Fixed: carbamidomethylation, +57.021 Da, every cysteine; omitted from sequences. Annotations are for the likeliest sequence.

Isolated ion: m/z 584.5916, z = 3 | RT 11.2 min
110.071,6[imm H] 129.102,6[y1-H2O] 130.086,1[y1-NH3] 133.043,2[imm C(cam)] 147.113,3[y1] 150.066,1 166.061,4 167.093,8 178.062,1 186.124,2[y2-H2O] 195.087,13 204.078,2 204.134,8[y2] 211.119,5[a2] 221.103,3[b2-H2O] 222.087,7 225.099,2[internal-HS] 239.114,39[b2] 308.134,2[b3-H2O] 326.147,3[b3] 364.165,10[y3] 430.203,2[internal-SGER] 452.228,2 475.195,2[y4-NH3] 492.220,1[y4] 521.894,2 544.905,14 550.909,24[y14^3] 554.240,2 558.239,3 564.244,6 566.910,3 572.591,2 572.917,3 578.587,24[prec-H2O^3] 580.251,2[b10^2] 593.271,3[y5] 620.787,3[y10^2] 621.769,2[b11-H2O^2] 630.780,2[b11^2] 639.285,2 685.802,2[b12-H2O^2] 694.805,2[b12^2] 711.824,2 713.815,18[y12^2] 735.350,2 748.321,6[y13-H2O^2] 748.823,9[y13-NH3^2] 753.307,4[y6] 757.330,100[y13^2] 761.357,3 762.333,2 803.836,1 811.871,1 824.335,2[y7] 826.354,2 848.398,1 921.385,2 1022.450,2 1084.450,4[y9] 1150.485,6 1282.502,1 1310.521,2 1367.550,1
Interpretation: THSGERPYACTQCGK, 0.99
Theoretical neutral mass: 1750.7515 Da
Bonds covered: 12 of 14
Precursor neutral mass: 1750.753 Da

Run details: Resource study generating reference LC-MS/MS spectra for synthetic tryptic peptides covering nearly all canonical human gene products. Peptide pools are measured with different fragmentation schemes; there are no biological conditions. Conditions of this sample: run type: standard. Fragmentation | HCD. These are synthetic peptides, not a digest.